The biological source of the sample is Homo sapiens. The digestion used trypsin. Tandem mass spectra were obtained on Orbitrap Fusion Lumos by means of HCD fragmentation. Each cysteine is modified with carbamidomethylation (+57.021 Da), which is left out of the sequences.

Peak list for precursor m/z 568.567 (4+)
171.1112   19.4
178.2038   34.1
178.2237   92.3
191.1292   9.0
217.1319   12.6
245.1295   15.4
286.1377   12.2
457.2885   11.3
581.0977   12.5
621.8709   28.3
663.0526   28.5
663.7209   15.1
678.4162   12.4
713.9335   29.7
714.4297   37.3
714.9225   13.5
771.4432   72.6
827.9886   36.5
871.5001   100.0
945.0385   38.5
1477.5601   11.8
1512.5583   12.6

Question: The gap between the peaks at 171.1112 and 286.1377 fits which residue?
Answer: The match is aspartate (D): gap 115.0265, residue mass 115.0269.

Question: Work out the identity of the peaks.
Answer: y8++ (457.2885) | y10++ +SK[GG] (621.8709) | y11++ +L (678.4162) | y12++ +A (713.9335) | y13++ +D (771.4432) | y14++ +L (827.9886) | y15++ +S (871.5001) | y16++ +F (945.0385) | b2 +GI (171.1112) | b3 +D (286.1377) | internal PF (245.1295) | y12++ isotope (714.4297)

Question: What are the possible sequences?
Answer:
1) GIDPFSLDALSK[GG]EGIVALRR | 99%

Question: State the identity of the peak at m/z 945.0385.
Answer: At m/z 945.0385: y16++, corresponding to the last 16 residues (FSLDALSKEGIVALRR), charge 2+.

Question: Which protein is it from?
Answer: T-complex protein 1 subunit zeta (CCT6A, P40227), residues 296 to 315.

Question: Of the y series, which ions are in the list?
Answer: y8, y10, y11, y12, y13, y14, y15 and y16.